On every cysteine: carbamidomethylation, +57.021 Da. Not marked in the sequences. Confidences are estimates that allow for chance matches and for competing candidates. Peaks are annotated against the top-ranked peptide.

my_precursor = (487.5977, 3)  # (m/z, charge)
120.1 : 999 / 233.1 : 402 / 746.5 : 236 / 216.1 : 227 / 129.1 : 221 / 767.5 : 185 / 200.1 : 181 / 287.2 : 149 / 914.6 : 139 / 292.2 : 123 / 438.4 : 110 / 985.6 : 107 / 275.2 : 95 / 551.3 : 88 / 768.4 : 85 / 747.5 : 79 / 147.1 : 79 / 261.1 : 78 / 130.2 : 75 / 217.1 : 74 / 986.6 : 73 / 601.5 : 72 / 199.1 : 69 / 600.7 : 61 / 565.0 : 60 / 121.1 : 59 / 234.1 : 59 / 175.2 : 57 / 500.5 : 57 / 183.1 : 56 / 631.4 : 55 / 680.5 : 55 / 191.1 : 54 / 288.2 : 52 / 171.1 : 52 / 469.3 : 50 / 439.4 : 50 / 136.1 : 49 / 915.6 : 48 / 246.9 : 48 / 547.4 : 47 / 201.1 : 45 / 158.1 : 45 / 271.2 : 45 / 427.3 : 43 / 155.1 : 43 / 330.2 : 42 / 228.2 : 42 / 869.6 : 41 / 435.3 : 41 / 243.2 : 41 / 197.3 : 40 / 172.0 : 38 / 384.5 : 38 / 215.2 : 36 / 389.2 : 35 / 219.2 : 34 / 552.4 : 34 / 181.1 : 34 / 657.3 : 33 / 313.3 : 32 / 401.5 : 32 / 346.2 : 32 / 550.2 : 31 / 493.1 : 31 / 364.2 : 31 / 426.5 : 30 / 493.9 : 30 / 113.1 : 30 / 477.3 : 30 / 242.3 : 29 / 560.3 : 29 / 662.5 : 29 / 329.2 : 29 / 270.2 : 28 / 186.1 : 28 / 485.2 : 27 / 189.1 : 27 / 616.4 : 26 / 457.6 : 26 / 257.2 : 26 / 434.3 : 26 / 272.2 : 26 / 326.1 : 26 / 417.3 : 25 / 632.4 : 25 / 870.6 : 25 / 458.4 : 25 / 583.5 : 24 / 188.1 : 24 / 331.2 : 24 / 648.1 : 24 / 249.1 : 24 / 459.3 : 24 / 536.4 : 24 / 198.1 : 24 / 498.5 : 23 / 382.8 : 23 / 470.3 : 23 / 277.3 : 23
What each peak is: 147.1 = y(1)+, 275.2 = y(2)+, 438.4 = y(3)+, 551.3 = y(4)+, 680.5 = y(5)+, 767.5 = y(6)+, 914.6 = y(7)+, 985.6 = y(8)+, 261.1 = b(2)+, 547.4 = b(5)+, 129.1 = y(1)-H2O+, 233.1 = a(2)+, 120.1 = imm. F, 136.1 = imm. Y, 552.4 = y(4)+ isotope, 768.4 = y(6)+ isotope, 915.6 = y(7)+ isotope, 986.6 = y(8)+ isotope
Interpretation: FITNAFSEIYKK (confident)
Share of listed intensity explained: 43%
Backbone bonds with an ion: 9 of 11
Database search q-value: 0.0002
Precursor neutral mass: 1459.771 Da
Order not shown by the fragments: F1-I2, T3-N4

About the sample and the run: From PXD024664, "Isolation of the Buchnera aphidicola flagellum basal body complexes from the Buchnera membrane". Species of origin: Buchnera aphidicola str. APS (Acyrthosiphon pisum). Sample details: strain: APS (symbiont of Acyrthosiphon pisum); material: Buchnera cells isolated from pea aphids; host: Acyrthosiphon pisum line LSR1, 4th instar. The proteins had been digested by trypsin. Data acquired on Orbitrap Fusion. Expect fragment mass errors of up to 0.5 m/z.